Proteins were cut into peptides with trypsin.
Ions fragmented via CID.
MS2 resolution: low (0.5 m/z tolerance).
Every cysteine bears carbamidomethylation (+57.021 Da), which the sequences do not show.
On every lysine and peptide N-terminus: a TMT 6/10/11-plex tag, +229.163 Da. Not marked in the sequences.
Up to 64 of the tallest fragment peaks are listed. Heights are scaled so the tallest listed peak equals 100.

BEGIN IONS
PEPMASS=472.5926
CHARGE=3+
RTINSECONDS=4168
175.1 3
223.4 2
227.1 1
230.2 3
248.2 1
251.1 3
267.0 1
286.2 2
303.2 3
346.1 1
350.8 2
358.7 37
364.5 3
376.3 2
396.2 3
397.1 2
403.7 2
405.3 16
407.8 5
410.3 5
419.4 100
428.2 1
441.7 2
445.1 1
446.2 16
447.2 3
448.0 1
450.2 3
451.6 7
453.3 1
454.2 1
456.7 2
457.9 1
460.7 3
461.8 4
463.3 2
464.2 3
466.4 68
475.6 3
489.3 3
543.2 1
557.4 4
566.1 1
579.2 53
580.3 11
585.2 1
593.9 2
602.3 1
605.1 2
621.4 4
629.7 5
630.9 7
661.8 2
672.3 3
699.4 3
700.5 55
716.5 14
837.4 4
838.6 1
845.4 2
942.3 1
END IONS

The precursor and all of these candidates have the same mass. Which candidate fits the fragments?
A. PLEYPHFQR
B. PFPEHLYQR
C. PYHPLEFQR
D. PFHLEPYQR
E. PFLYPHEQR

It is B, PFPEHLYQR. Matched b and y ions per candidate: 5 for A, 14 for B, 9 for C, 7 for D and 5 for E.

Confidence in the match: 99%
Peak assignments: 175.1 is y1 | 303.2 is y2 | 466.4 is y3 | 579.2 is y4 | 716.5 is y5 | 358.7 is y5++ | 700.5 is b4 | 837.4 is b5 | 419.4 is b5++ | 557.4 is b7++ | 621.4 is b8++ | 446.2 is a2 | 580.3 is y4 M+1